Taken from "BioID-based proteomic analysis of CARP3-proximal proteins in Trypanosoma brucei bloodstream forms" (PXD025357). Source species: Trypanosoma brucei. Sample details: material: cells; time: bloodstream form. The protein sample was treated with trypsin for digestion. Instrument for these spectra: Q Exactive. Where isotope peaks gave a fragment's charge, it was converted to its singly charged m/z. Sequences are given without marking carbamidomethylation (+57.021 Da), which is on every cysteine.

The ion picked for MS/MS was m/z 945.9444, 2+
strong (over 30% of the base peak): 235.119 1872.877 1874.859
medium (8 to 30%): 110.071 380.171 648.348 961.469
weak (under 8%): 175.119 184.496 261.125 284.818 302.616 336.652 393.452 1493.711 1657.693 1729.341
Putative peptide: HPYMTSNVPTDTLCVR, probability 90%
Modified residues: only the fixed ones; Molecular formula: C80H127N23O26S2; Matched intensity: 37%; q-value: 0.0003; Organism: Trypanosoma brucei; Observed mass: 1889.874 Da; Order not fixed by the main ion series: H1-P2, M4-D11, T12-V15
Peak identities: 110.071 imm. H, 175.119 y(1), 235.119 b(2), 261.125 internal PY, 380.171 b(3)-18, 648.348 y(5), 1493.711 y(13)